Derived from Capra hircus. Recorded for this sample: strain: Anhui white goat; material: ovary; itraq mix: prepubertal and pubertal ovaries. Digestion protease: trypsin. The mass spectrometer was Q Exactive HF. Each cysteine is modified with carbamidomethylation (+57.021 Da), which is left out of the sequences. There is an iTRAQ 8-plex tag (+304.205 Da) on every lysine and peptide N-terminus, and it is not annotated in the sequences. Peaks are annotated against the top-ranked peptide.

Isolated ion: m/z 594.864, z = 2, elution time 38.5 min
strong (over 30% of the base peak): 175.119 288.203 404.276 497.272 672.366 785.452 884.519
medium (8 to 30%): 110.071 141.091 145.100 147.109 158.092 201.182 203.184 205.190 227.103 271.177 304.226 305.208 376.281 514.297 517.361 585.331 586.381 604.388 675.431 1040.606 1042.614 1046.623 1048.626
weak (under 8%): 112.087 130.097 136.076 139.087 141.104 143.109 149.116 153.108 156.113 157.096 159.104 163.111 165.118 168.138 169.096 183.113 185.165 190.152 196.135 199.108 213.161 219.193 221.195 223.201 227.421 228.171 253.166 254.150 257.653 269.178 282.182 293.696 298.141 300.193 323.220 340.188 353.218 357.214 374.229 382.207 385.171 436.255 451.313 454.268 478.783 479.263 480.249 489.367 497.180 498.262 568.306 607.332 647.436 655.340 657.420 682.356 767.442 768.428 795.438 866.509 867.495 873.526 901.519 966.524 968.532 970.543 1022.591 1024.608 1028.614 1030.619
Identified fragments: 175.119 y1, 288.203 y2, 514.297 y4, 257.653 y4++, 585.331 y5, 672.366 y6, 785.452 y7, 404.276 b1, 517.361 b2, 604.388 b3, 675.431 b4, 901.519 b6, 158.092 y1-NH3, 271.177 y2-NH3, 497.272 y4-NH3, 568.306 y5-NH3, 655.340 y6-NH3, 767.442 y7-H2O, 768.428 y7-NH3, 586.381 b3-H2O, 657.420 b4-H2O, 376.281 a1, 489.367 a2, 647.436 a4, 873.526 a6, 169.096 internal AP, 199.108 internal PE-CO, 227.103 internal PE, 298.141 internal APE, 340.188 internal PEL, 385.171 internal SAPE, 112.087 imm(R-NH3)
Likeliest peptide: VISAPELR
P(correct): 99%
Modified residues: only the fixed ones; Molecular formula: C46[13C]7H93N14[15N]O15; Theoretical neutral mass: 1187.7181 Da; Cleavages seen: 6 of 7; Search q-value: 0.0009; Order not shown by the fragments: P5-E6